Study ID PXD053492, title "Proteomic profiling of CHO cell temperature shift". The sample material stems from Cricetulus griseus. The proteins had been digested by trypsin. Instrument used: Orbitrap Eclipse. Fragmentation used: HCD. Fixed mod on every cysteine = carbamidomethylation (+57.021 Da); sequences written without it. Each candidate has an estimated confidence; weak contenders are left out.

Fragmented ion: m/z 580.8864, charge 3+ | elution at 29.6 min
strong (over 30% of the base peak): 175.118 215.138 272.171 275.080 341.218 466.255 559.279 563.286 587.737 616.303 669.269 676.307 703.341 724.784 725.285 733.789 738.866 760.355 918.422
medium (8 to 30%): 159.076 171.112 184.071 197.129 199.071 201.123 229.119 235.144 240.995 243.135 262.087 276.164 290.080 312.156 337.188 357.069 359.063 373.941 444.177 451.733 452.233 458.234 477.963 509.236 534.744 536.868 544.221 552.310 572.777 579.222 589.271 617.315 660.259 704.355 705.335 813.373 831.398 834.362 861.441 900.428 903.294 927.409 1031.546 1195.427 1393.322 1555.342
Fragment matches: 175.118: y1 | 272.171: y2 | 275.080: b3 | 458.234: y4 | 544.221: y9++ | 579.222: y10-NH3++ | 587.737: y10++ | 589.271: y5 | 660.259: y11-H2O++ | 669.269: y11++ | 676.307: y6 | 724.784: y12-H2O++ | 725.285: y12-NH3++ | 733.789: y12++ | 813.373: y7 | 927.409: y8
Assignment: GGCEYSCNHSMGEPR
Confidence in the match: very strong, 99%
Modified residues: only the fixed ones | Intensity explained: 40% | Cleavages seen: 11 of 14 | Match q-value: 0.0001 | Species: Cricetulus griseus | Observed mass: 1739.637 Da | Order not shown by the fragments: G1-C3, G12-E13